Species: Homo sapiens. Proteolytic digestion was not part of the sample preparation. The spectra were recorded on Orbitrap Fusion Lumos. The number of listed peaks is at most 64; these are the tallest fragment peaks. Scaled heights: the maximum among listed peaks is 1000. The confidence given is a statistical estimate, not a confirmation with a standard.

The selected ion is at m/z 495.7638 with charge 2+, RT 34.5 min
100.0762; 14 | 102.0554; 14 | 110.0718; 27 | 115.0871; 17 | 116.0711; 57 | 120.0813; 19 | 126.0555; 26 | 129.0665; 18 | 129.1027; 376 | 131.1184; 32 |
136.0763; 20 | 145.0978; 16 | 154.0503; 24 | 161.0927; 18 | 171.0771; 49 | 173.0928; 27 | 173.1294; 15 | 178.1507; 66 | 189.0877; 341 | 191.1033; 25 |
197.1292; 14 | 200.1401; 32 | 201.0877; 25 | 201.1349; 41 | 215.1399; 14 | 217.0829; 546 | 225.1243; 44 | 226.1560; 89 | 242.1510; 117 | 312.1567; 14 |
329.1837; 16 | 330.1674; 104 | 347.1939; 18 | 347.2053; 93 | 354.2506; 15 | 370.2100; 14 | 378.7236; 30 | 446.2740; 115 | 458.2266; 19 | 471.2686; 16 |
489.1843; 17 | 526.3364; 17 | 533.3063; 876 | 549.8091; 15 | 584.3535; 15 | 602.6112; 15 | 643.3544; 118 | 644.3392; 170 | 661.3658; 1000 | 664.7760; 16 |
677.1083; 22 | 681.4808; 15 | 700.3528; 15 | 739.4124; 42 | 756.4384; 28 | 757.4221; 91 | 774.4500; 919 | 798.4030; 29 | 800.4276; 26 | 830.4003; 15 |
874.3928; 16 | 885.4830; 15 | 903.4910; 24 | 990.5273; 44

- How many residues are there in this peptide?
  9 amino acid residues.

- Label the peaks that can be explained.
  {"191.1033": "y2+ +TA", "347.2053": "y3+ +R", "446.2740": "y4+ +V", "533.3063": "y5+ +S", "661.3658": "y6+ +Q", "774.4500": "y7+ +L", "903.4910": "y8+ +E", "217.0829": "b2+ +SE", "330.1674": "b3+ +L", "458.2266": "b4+ +Q", "800.4276": "b7+ +SVR", "173.0928": "y2-H2O+", "643.3544": "y6-H2O+", "644.3392": "y6-NH3+", "756.4384": "y7-H2O+", "757.4221": "y7-NH3+", "378.7236": "y7-H2O++", "885.4830": "y8-H2O+", "312.1567": "b3-H2O+", "189.0877": "a2+", "990.5273": "precursor+", "242.1510": "internal LQ", "329.1837": "internal LQS", "471.2686": "internal QSVR", "102.0554": "Imm-E"}

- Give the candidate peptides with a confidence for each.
  SELQSVRTA, confident

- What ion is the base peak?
  The ion observed at m/z 661.3658 is y6+. It represents the last 6 residues (QSVRTA), charge 1+.